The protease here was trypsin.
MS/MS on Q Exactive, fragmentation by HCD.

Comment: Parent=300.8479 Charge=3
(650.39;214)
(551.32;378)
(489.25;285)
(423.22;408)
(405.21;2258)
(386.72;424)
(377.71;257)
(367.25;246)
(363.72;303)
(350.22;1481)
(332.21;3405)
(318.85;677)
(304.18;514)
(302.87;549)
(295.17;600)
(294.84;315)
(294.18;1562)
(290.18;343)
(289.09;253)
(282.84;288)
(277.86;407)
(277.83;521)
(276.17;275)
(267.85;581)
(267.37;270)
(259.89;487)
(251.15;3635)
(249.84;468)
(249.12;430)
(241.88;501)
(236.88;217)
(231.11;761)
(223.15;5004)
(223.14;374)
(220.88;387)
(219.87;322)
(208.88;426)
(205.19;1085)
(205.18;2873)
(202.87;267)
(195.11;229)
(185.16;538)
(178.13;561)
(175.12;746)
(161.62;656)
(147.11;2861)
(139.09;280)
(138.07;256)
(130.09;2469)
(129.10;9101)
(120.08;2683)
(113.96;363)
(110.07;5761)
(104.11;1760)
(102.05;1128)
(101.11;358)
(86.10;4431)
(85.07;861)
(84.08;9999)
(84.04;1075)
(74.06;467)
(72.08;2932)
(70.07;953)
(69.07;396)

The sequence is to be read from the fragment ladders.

Given a precursor m/z of 300.8479 and a charge of 3+, the neutral mass equals 899.522 Da.

In the y series, reading runs from the C-terminus and begins at water plus a proton (19.018):
y1 147.11: +128.09 = K
y2 294.18: +147.07 = F
y3 423.22: +129.04 = E
y4 551.32: +128.10 = K
y5 650.39: +99.07 = V
Last y ion to whole peptide (MH+): 250.14 = perhaps H + L/I (order unknown)

b-ion series, N-terminus onward, starting at 1.007 (a proton):
b2 251.15: +250.14 = perhaps H + L/I (order unknown)
b3 350.22: +99.07 = V

Combined: <gap 250.14>VKEFK. These steps give only the mass of each gap.

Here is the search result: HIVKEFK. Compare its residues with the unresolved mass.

HI weighs 250.143, for the gap of 250.14.
Its calculated mass is 899.523 Da, and the precursor gives 899.522.

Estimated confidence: confident
Ions assigned:
72.08 → imm(V)
74.06 → y1++
84.04 → imm(E-H2O)
84.08 → imm(K-NH3)
86.10 → imm(L/I)
101.11 → imm(K)
102.05 → imm(E)
110.07 → imm(H)
120.08 → imm(F)
129.10 → y1-H2O+
130.09 → y1-NH3+
147.11 → y1+
223.15 → a2+
251.15 → b2+
276.17 → y2-H2O+
294.18 → y2+
294.84 → prec-H2O+++
295.17 → prec-NH3+++
304.18 → b5++
332.21 → b3-H2O+
350.22 → b3+
377.71 → b6++
405.21 → y3-H2O+
423.22 → y3+
551.32 → y4+
650.39 → y5+